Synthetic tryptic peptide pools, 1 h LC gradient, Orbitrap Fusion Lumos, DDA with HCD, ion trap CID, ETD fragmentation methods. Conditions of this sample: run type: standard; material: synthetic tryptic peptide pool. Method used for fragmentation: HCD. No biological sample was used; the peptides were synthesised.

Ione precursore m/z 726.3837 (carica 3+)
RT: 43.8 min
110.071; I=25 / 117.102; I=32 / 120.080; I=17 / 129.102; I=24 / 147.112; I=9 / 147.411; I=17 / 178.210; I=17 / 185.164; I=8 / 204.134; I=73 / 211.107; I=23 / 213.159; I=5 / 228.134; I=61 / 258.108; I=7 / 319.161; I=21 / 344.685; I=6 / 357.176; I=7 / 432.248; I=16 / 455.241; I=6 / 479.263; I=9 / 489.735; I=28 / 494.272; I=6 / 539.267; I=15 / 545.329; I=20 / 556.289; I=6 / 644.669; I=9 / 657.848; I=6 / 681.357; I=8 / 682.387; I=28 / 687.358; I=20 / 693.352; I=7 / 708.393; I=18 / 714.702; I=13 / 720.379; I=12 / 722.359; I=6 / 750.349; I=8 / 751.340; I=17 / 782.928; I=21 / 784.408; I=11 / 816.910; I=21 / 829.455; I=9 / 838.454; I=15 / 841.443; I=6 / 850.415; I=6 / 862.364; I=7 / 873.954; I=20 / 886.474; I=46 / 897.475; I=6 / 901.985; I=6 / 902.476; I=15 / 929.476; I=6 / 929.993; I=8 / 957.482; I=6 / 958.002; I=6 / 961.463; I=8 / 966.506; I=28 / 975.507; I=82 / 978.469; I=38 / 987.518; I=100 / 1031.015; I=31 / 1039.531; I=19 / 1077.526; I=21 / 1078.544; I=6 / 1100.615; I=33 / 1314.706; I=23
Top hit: VQEQQHLDVLTGFHLLDGK, 0.99
Chemical formula: C97H153N27O30
Calculated monoisotopic mass: 2176.1277 Da
Precursor mass error: +0.7 ppm
Backbone bonds with an ion: 17 of 18
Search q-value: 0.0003
Peak labels:
110.071,H immonium
120.080,F immonium
129.102,y1-H2O
147.112,y1
185.164,int. VL-CO
204.134,y2
211.107,b2-NH3
213.159,int. VL
228.134,b2
258.108,int. QE
319.161,y3
357.176,b3
432.248,y4
455.241,int. GFHL
479.263,int. HLLD
489.735,b8²⁺
494.272,y9²⁺
539.267,b9²⁺
545.329,y5
657.848,y12²⁺
682.387,y6
693.352,y18³⁺
720.379,precursor-H2O³⁺
722.359,a6
750.349,b6
782.928,y14²⁺
816.910,b14²⁺
829.455,y7
838.454,y15-NH3²⁺
886.474,y8
901.985,y16-H2O²⁺
902.476,y16-NH3²⁺
929.993,b16²⁺
966.506,y17-H2O²⁺
975.507,y17²⁺
978.469,b8
987.518,y9
1031.015,y18-NH3²⁺
1039.531,y18²⁺
1077.526,b9
1078.544,b9+i
1100.615,y10
1314.706,y12